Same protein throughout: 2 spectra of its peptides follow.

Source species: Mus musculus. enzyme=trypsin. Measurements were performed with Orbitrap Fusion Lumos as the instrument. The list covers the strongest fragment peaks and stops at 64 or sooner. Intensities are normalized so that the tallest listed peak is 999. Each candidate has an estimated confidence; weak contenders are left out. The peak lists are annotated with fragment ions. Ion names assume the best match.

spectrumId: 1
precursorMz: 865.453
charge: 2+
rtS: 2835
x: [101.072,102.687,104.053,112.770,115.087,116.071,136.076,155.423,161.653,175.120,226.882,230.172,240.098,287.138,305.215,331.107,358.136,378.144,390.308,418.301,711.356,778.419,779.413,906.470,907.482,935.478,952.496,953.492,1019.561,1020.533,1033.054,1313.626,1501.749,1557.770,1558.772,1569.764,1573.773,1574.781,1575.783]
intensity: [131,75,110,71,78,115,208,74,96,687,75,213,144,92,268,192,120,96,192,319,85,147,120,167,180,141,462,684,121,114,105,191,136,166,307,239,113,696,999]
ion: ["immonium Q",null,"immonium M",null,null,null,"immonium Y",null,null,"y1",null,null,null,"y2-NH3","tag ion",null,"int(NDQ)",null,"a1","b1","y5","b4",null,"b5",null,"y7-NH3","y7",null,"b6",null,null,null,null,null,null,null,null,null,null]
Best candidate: (+304.21)-IMNDQLMYLER (prob. 99%)

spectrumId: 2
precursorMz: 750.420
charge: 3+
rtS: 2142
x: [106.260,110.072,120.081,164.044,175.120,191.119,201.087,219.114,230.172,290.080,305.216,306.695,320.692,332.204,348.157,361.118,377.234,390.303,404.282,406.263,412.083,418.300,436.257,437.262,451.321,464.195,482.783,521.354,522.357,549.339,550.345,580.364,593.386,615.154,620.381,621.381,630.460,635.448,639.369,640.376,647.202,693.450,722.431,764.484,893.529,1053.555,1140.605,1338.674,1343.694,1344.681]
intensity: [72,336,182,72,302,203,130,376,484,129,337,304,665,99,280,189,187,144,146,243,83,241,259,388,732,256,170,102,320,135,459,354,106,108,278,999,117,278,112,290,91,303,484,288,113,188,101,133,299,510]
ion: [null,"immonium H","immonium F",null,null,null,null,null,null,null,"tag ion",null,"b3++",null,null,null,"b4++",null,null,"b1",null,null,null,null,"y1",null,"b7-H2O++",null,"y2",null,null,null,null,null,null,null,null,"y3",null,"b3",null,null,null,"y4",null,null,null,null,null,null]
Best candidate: (+304.21)-TPHLAGTQNNFELAK(+304.21) (prob. 90%)

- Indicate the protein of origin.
  Glutamate carboxypeptidase 2 (Folh1, O35409).

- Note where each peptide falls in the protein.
  TPHLAGTQNNFELAK (82-96), IMNDQLMYLER (665-675).

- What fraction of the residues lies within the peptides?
  26 of the 752 residues, or 3%.